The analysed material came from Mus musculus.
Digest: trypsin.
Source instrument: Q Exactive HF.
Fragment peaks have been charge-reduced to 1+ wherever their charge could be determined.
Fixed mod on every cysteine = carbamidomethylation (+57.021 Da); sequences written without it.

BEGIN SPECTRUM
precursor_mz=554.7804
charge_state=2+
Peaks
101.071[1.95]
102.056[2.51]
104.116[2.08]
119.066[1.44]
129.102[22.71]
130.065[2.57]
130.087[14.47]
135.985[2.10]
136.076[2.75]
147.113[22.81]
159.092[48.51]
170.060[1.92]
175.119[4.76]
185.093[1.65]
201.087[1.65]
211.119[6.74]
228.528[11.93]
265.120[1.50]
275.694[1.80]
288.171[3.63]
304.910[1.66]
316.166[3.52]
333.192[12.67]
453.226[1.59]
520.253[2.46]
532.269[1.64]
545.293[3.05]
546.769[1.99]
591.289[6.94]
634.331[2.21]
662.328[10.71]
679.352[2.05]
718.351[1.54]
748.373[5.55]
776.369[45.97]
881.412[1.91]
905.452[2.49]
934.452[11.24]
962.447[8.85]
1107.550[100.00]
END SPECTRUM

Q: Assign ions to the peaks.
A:
102.056 → imm E
129.102 → y1-H2O
130.087 → y1-NH3
136.076 → imm Y
147.113 → y1
159.092 → imm W
201.087 → internal-EA
211.119 → b2-NH3
316.166 → y2-NH3
333.192 → y2
520.253 → b4
591.289 → b5
634.331 → a6
662.328 → b6
718.351 → y6
748.373 → a7
776.369 → b7
881.412 → y7
934.452 → a8
962.447 → b8

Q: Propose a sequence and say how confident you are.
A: ARYEAANWK
Certainty: 99%

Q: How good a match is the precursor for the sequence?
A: theoretical_mz=554.7803; error=+0.1 ppm.

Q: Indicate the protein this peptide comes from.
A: Proteasome subunit alpha type-6 (Psma6, Q9QUM9), residues 94 to 102.